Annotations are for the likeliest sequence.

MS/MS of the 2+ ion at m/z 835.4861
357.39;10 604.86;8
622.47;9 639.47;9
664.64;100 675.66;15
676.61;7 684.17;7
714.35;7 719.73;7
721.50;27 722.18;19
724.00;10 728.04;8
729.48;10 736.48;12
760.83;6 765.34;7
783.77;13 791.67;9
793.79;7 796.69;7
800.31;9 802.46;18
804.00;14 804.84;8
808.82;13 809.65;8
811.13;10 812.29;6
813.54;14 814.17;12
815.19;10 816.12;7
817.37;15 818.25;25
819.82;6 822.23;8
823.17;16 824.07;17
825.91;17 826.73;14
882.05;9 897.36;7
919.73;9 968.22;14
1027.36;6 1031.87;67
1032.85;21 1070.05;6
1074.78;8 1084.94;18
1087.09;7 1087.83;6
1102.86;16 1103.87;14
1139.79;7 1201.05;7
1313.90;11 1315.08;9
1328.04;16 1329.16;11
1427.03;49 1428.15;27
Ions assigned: [(357.39, "y3 +IPK"), (1031.87, "y9"), (1102.86, "y10 +A"), (1328.04, "y12 +PQ"), (664.64, "y12²⁺"), (639.47, "b6"), (736.48, "b7 +P"), (1087.83, "b10 +THI"), (1201.05, "b11 +L"), (1313.90, "b12 +I"), (1427.03, "b13 +I"), (1084.94, "y10-H2O"), (622.47, "b6-NH3"), (1032.85, "y9 13C"), (1103.87, "y10 13C"), (1315.08, "b12 13C"), (1329.16, "y12 13C"), (1428.15, "b13 13C")]
Putative peptide: DLNPQAPTHILIIPK - low, 50%; alternatively DINPQAPTHILIIPK - low, 50%

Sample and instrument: Sample origin: Selaginella moellendorffii. Conditions of this sample: run type: fraction series; material: green tissue; extract: native protein extract, size exclusion chromatography; fraction: SEC fraction 30. Digestion enzyme: trypsin. The peptides were measured on Orbitrap Fusion Lumos. Fragments were measured at unit resolution, so match them within 0.5 m/z.